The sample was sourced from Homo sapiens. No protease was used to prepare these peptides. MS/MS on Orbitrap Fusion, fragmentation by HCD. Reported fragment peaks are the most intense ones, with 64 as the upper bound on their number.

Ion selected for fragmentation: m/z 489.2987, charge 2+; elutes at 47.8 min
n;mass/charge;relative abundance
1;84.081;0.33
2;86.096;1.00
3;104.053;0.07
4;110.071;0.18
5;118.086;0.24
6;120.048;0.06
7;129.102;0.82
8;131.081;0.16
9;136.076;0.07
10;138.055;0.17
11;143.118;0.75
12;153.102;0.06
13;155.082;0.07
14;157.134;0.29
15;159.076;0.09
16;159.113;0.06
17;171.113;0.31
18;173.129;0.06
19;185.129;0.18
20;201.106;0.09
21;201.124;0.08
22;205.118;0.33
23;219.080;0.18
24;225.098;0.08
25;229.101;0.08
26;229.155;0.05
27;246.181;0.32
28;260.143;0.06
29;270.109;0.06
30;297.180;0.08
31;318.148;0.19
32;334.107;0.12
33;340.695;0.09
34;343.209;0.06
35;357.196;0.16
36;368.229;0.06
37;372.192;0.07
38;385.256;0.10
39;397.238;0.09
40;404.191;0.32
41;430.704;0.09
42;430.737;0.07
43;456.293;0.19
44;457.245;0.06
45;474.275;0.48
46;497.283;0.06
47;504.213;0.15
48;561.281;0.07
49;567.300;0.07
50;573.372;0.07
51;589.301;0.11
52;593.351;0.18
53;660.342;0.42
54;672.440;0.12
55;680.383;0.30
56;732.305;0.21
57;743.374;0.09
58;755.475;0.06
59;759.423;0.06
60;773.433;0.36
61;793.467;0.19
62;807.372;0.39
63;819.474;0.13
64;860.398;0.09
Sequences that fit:
- ALLSHAPRL, confident
PTMs: none
Mass error: +1.1 ppm
Explained intensity: 24%
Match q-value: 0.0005
From protein: Cyclin-dependent kinase 16 (CDK16, Q00536)
Neutral mass: 976.583 Da
Assigned peaks: 86.10 is immonium L/I; 680.38 is y6; 157.13 is a2; 456.29 is y4; 793.47 is y7; 110.07 is immonium H; 185.13 is b2; 385.26 is y3; 340.70 is y6++; 397.24 is y7++; 297.18 is y5++; 368.23 is y3-NH3
Probable co-eluting peptide: GLM[Oxidation]ADPMKV, 2+, precursor 489.24. Ions: 118.09 is y1; 171.11 is b2; 246.18 is y2; 318.15 is b3; 474.28 is y4; 504.21 is b5; 589.30 is y5; 660.34 is y6; 732.31 is b7; 807.37 is y7; 860.40 is b8